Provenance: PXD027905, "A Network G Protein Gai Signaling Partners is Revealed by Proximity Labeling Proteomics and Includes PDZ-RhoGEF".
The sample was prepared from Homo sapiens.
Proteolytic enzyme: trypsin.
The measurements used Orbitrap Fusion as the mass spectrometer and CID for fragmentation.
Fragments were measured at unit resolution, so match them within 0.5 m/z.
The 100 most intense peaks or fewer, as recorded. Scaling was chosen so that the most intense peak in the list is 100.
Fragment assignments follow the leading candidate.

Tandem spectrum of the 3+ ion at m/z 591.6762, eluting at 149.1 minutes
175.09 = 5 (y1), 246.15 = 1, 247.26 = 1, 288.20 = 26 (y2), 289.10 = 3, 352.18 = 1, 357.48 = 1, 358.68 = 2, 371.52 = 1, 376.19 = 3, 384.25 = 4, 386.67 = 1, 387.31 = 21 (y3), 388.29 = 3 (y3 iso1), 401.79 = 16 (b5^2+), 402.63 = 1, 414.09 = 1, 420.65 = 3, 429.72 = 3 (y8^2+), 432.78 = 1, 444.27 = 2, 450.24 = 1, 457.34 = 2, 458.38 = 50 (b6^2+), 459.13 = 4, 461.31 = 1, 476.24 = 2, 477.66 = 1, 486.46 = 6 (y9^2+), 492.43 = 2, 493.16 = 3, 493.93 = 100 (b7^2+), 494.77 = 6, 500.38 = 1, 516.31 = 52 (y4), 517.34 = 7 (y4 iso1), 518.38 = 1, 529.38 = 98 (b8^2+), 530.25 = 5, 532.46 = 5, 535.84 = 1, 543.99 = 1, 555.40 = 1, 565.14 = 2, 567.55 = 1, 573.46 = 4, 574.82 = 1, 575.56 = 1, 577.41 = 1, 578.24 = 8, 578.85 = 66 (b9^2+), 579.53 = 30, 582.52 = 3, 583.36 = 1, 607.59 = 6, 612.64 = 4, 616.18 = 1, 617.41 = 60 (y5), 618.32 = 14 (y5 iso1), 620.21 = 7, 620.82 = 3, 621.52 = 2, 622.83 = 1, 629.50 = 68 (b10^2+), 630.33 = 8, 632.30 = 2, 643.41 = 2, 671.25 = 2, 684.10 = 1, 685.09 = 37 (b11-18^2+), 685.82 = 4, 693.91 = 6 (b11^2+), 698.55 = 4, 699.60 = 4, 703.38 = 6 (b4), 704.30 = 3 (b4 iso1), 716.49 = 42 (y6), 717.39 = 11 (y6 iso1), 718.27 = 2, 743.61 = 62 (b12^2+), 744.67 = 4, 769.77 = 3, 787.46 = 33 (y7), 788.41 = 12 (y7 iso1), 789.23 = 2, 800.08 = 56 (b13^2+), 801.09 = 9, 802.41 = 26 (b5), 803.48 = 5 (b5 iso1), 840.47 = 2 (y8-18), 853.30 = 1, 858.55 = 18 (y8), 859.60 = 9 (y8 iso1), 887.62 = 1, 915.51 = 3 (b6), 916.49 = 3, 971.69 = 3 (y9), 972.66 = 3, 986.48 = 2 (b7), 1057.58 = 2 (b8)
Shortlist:
1) [TMT6plex]-EIC[Carbamidomethyl]AVLAAVTEVIR - confident, 99%
PTMs: a TMT 6/10/11-plex tag on the N-terminus and carbamidomethylation on C3 | Bond coverage: 10 of 13 | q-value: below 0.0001 | Protein's organism: Homo sapiens | Measured neutral mass: 1772.007 Da | Residues the ladder does not order: E1-A4